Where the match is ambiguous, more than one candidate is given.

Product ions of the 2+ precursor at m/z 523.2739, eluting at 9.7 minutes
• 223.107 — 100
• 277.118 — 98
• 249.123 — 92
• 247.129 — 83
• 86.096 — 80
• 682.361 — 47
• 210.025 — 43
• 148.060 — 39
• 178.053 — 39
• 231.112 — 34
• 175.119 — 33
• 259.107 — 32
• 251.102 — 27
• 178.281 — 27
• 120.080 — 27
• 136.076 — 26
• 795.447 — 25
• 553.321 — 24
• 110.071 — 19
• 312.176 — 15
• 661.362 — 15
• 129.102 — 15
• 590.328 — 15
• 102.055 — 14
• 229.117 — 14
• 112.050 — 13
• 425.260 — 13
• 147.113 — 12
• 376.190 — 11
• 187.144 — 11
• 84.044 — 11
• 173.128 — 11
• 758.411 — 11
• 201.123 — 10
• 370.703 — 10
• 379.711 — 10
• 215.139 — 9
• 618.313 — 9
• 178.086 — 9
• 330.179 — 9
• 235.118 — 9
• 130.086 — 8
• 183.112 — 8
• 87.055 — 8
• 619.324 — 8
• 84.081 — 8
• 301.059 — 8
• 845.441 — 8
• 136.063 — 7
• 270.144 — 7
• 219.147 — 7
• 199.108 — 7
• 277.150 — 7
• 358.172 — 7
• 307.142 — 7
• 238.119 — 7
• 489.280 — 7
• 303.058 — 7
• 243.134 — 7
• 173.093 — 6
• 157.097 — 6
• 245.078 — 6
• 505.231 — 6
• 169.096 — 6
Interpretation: SYLEQIHR - 0.99
Molecular formula: C46H72N14O14
Calculated mass: 1044.5352 Da
Mass error: -1.9 ppm
Matched intensity: 33%
Bonds covered: 6 of 7
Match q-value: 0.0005
Protein match: Carboxypeptidase E (CPE, P16870)
Organism: Homo sapiens
Specificity: one end was not made by the enzyme
Annotated peaks:
- y1, 175.119
- y2, 312.176
- y3, 425.260
- y4, 553.321
- y5, 682.361
- y6, 795.447
- b2, 251.102
- a2, 223.107
- Imm-E-H2O, 84.044
- Imm-L/I, 86.096
- Imm-E, 102.055
- Imm-H, 110.071
- Imm-Y, 136.076

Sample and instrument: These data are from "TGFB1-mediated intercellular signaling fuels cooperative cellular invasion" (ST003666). The origin of the sample is Homo sapiens. Sample details: material: conditioned medium; strain: follower subpopulation. The digesting enzyme was trypsin. Spectra were acquired by HCD fragmentation; the instrument was Thermo Orbitrap Fusion Lumos Tribrid.